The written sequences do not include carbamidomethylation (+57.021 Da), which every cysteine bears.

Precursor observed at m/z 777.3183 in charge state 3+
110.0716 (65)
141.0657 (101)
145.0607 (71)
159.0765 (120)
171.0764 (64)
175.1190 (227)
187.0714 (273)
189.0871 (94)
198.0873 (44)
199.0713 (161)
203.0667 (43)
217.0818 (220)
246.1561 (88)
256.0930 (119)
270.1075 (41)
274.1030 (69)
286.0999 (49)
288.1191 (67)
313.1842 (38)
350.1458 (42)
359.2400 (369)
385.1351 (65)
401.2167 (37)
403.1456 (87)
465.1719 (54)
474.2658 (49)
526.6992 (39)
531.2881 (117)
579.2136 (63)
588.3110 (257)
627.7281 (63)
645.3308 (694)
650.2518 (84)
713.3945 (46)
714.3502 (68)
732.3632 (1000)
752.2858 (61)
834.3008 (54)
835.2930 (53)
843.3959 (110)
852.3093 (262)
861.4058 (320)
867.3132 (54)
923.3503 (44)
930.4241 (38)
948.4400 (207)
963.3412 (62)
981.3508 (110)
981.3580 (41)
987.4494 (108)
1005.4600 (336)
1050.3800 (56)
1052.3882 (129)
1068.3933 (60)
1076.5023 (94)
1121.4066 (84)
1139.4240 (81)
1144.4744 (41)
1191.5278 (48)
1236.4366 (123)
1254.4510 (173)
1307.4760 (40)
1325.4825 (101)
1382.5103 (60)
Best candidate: ADTDPDHDNASDAGSESGGGDLAR
P(correct): 0.99
Lower-ranked matches: -
Modifications: none
Chemical formula: C89H136N30O44
Monoisotopic mass: 2328.9327 Da
Neutral mass: 2328.933 Da
Stretches of unproven order: A1-D2, P5-H7
Fragment annotation: {"imm H": 110.0716, "GS internal": 145.0607, "a2": 159.0765, "y1": 175.1190, "b2": 187.0714, "DT-CO internal": 189.0871, "DT-H2O internal": 199.0713, "SD internal": 203.0667, "DT internal": 217.0818, "y2": 246.1561, "ASD-H2O internal": 256.0930, "b3-H2O": 270.1075, "ASD internal": 274.1030, "b3": 288.1191, "PDH internal": 350.1458, "y3": 359.2400, "b4-H2O": 385.1351, "b4": 403.1456, "DPDH internal": 465.1719, "y4": 474.2658, "b10++": 526.6992, "y5": 531.2881, "PDHDN internal": 579.2136, "y6": 588.3110, "b12++": 627.7281, "y7": 645.3308, "PDHDNA internal": 650.2518, "y8-H2O": 714.3502, "y8": 732.3632, "b7": 752.2858, "b17-H2O++": 834.3008, "y9-H2O": 843.3959, "y9": 861.4058, "b8": 867.3132, "y10-H2O": 930.4241, "y10": 948.4400, "b9-H2O": 963.3412, "b9": 981.3580, "y11-H2O": 987.4494, "y11": 1005.4600, "b10": 1052.3882, "y12": 1076.5023, "b11-H2O": 1121.4066, "b11": 1139.4240, "y13": 1191.5278, "b12-H2O": 1236.4366, "b12": 1254.4510, "b13-H2O": 1307.4760, "b13": 1325.4825, "b14": 1382.5103}

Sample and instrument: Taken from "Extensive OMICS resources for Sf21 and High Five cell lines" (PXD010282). The study covers Spodoptera frugiperda and Trichoplusia ni. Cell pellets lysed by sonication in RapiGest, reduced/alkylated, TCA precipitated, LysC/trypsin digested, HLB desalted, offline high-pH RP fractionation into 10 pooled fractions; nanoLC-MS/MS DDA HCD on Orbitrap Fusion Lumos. Sample details: strain: Sf21; material: cells; extract: tryptic peptides, high pH reversed-phase prefractionated; method: MaxQuant Andromeda peak list, HCD FTMS. Proteins were digested with trypsin. The peak lists were processed by MaxQuant, which moves fragments of known charge to their 1+ m/z.